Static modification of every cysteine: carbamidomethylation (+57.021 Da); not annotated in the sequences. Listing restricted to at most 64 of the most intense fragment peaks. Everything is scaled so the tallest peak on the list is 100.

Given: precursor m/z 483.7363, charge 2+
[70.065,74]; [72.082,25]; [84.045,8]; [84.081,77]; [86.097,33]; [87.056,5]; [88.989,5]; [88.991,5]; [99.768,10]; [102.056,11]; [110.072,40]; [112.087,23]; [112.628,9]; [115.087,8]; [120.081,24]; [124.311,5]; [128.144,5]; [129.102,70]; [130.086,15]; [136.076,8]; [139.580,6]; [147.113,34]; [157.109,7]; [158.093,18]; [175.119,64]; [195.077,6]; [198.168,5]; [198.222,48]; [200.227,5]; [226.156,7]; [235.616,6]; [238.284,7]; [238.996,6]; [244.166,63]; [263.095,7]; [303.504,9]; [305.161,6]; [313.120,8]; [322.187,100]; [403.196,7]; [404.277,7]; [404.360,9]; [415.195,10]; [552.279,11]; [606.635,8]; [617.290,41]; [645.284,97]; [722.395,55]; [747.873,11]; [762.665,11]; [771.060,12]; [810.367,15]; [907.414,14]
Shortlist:
1) REETEFR (high, 98%)
Intensity explained: 37%
Marked peaks:
322.19: y2
645.28: b5
175.12: y1
617.29: a5
120.08: F immonium
112.09: R-NH3 immonium
158.09: y1-NH3
810.37: y6
552.28: y4
102.06: E immonium
415.20: b3
84.05: E-H2O immonium
157.11: y1-H2O
305.16: y2-NH3

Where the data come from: Species of origin: Schistosoma mansoni. The sample: material: esophageal fragment; time: adult, 45 days after mouse infection. Enzyme: trypsin.